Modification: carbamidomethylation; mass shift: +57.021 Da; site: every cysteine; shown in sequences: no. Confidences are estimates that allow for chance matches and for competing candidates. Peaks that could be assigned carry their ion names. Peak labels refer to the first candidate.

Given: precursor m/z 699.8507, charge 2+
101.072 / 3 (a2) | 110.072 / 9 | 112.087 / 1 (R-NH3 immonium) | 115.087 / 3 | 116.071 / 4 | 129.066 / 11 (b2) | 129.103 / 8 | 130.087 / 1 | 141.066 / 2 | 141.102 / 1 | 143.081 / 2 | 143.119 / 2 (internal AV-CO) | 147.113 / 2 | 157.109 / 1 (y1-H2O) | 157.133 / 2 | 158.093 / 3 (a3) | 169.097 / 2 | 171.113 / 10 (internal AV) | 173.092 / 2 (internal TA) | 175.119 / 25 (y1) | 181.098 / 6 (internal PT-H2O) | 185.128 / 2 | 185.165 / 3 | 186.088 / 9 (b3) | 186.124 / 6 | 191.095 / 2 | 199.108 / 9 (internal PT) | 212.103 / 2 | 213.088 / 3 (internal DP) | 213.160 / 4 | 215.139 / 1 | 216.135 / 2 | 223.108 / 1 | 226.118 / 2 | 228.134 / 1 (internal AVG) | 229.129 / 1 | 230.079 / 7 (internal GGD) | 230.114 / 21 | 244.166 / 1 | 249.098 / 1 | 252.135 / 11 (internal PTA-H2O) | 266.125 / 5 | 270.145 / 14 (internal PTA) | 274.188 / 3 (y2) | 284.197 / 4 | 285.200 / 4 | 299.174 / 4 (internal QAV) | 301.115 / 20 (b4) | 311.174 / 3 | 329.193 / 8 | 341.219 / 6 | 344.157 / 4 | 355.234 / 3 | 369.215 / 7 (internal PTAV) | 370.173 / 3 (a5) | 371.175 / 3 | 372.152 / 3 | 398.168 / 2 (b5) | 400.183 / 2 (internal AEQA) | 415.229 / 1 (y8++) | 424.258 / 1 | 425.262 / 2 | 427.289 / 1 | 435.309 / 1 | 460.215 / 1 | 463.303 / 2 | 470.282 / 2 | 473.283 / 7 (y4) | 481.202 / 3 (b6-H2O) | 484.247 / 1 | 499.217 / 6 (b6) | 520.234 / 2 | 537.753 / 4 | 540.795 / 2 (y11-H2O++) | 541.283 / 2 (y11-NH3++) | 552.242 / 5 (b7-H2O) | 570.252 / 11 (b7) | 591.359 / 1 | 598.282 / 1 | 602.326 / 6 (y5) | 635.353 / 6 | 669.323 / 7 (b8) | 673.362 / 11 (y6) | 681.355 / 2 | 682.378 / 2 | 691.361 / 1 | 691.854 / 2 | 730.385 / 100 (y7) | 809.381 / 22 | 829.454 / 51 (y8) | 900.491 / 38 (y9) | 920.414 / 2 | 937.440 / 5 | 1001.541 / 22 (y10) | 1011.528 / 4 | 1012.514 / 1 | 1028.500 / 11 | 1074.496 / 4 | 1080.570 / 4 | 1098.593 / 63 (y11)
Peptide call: AGGDPTAVGAEQAVR [near certain, 99%]
Mods: none
Elemental formula: C57H95N19O22
Calculated monoisotopic mass: 1397.6899 Da
Explained intensity: 70%
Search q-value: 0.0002
Organism: Streptomyces rimosus
Residues whose order the peaks leave open: A1-G2, Q12-A13

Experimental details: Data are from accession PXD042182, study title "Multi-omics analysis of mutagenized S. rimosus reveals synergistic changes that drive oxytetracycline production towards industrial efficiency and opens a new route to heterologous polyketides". Sample source (organism): Streptomyces rimosus subsp. rimosus. The sample: material: cells. Digestion protease: trypsin. The instrument used was Q Exactive HF. The peak lists were processed by MaxQuant, which moves fragments of known charge to their 1+ m/z.